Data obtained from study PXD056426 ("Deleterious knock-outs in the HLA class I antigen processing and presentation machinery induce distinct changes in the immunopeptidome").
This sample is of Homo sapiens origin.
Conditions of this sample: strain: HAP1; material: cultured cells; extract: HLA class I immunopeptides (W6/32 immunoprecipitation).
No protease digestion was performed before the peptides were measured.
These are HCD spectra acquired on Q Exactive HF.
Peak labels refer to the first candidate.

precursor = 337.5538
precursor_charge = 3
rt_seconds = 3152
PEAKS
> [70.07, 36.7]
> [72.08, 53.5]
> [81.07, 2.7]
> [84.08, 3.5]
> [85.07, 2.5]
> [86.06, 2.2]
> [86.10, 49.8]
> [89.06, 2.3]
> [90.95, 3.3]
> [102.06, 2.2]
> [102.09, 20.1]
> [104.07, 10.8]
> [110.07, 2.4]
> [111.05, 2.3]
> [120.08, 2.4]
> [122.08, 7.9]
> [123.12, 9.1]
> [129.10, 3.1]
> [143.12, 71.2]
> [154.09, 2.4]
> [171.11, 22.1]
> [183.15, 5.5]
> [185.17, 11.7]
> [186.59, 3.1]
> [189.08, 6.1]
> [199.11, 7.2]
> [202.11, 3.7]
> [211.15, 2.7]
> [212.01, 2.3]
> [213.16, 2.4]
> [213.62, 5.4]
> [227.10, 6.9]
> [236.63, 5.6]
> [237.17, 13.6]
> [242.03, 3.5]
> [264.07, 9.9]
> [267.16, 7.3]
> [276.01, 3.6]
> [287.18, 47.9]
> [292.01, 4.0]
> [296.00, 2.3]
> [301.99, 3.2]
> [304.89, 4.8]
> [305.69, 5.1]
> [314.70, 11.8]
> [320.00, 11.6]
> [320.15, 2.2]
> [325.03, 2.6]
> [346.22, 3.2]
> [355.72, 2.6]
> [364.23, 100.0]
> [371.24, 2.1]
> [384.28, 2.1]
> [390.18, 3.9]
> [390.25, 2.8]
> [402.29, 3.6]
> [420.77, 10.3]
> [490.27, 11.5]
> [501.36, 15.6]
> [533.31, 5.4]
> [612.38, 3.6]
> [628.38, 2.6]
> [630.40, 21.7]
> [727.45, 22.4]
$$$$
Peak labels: 402.29 y3+ +RKV, 501.36 y4+ +V, 630.40 y5+ +E, 727.45 y6+ +P, 364.23 y6++, 420.77 y7++ +L, 171.11 b2+ +AV, 384.28 y3-H2O+, 355.72 y6-NH3++, 143.12 a2+, 183.15 internal LP-CO, 185.17 internal VL-CO, 199.11 internal PE-CO, 211.15 internal LP, 213.16 internal VL, 227.10 internal PE, 70.07 imm P, 72.08 imm V, 84.08 imm K-NH3, 86.10 imm L/I, 102.06 imm E
Rank 1: AVLPEVRKV (confidence 0.99)
PTMs: none
Chemical formula: C46H83N13O12
Theoretical neutral mass: 1009.6284 Da
Error: +11.0 ppm
Share of listed intensity explained: 63%
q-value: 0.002
From protein: Arylsulfatase G (ARSG, Q96EG1)
Position in protein: 477-485
Protein's organism: Homo sapiens
Observed mass: 1009.640 Da
Stretches of unproven order: A1-V2, R7-V9